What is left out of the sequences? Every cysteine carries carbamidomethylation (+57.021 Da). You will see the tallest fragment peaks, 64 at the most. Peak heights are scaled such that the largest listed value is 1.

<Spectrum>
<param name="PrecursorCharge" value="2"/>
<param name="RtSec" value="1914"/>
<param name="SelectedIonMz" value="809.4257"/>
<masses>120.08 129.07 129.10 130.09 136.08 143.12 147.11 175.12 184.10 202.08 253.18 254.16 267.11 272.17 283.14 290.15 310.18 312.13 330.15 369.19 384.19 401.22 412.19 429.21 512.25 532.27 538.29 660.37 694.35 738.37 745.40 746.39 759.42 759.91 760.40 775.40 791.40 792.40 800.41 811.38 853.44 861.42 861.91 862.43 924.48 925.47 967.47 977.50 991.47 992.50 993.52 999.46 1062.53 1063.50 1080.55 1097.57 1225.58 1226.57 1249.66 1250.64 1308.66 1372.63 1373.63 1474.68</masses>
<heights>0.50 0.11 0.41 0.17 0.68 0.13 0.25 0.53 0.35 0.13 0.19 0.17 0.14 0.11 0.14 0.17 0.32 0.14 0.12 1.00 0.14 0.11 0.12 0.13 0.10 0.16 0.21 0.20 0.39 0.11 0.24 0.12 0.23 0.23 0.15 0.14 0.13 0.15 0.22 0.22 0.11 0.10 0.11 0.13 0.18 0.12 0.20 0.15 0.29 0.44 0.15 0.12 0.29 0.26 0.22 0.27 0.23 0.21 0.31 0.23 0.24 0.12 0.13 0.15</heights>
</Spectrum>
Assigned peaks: y1 +K = 147.11 | y2 +Y = 310.18 | y3 +K[+100.0160] = 538.29 | y6 +WSL = 924.48 | y9 +PID = 1249.66 | b2 +RP = 254.16 | b3 +D = 369.19 | b6 +PID = 694.35 | b8 +WS = 967.47 | b9 +L = 1080.55 | b10 +K[+100.0160] = 1308.66 | y1-H2O = 129.10 | y1-NH3 = 130.09 | b7-H2O = 862.43 | b9-H2O = 1062.53 | b9-NH3 = 1063.50 | b9-NH3++ = 532.27 | parent-H2O++ = 800.41 | PIDW internal = 512.25 | imm. Y = 136.08
Suggested sequence: RPDPIDWSLK[+100.0160]YK
Match confidence: 90%
Molecular formula: C75H112N18O22 | Monoisotopic mass: 1616.8199 Da | Bonds covered: 7 of 11 | Observed mass: 1616.837 Da

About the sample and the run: In terms of species, the sample is from Homo sapiens. FFPE sections deparaffinized (xylene, ethanol series), lysed/reduced/alkylated at 99°C, trypsin digested, C18 desalted; EASY-nLC 1200 C18 75 min gradient on Q Exactive HF-X, DDA, HCD. Sample details: material: kidney biopsy, formalin-fixed paraffin-embedded; clinical group: focal segmental glomerulosclerosis (children). Proteins were digested with trypsin. Ion dissociation was performed by HCD.